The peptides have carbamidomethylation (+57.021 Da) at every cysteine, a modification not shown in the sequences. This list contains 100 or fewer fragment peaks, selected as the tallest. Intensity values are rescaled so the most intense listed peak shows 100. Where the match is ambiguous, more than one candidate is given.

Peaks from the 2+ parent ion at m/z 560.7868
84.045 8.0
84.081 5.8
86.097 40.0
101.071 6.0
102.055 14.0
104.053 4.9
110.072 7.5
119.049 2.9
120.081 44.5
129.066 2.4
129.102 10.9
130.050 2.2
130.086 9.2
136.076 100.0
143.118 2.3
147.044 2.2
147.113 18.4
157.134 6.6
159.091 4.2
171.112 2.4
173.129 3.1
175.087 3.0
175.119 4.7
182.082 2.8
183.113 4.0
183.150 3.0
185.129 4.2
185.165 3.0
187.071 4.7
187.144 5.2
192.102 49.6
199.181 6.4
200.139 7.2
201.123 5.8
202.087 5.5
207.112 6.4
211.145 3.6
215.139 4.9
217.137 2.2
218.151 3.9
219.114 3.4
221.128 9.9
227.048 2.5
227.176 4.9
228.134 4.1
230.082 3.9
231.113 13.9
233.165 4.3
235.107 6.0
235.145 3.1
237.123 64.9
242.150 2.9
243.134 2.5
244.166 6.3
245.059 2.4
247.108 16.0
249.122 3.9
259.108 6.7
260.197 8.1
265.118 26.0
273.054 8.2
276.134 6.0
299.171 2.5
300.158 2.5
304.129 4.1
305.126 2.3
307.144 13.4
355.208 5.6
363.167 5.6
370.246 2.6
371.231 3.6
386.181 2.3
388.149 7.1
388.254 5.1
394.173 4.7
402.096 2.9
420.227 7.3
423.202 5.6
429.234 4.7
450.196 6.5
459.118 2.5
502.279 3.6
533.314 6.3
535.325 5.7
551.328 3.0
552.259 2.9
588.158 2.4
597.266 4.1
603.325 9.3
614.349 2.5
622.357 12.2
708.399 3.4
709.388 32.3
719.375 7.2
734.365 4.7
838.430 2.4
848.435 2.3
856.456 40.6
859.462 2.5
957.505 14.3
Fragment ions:
147.11 y1 +K
260.20 y2 +I
388.25 y3 +Q
535.33 y4 +F
622.36 y5 +S
709.39 y6 +S
856.46 y7 +F
957.51 y8 +T
265.12 b2 +YT
129.10 y1-18
130.09 y1-17
370.25 y3-18
371.23 y3-17
247.11 b2-18
394.17 b3-18
237.12 a2
207.11 internal FS-28
221.13 internal TF-28
231.11 internal TF-18
235.11 internal FS
242.15 internal QI
249.12 internal TF
276.13 internal FQ
363.17 internal SFQ
450.20 internal SSFQ
84.05 Imm-Q-17
84.08 Imm-K-17
86.10 Imm-L/I
101.07 Imm-Q
120.08 Imm-F
136.08 Imm-Y
ID: YTFSSFQIK
Probability: 99%
PTMs: none
Calculated monoisotopic mass: 1119.5601 Da
Matched intensity: 61%
Bonds covered: 8 of 8
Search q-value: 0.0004
From protein: acylphosphatase (PSYICH_LOCUS10385, A0A9P0D1R3)
Protein positions: 114-122
Taxon: Psylliodes chrysocephalus
Precursor neutral mass: 1119.559 Da

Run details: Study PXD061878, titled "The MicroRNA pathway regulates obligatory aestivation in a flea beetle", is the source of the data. The sample is from Psylliodes chrysocephalus. Sample conditions: material: whole body, adult females (pool of 4). Proteolysis: trypsin. MS/MS on Q Exactive, fragmentation by HCD.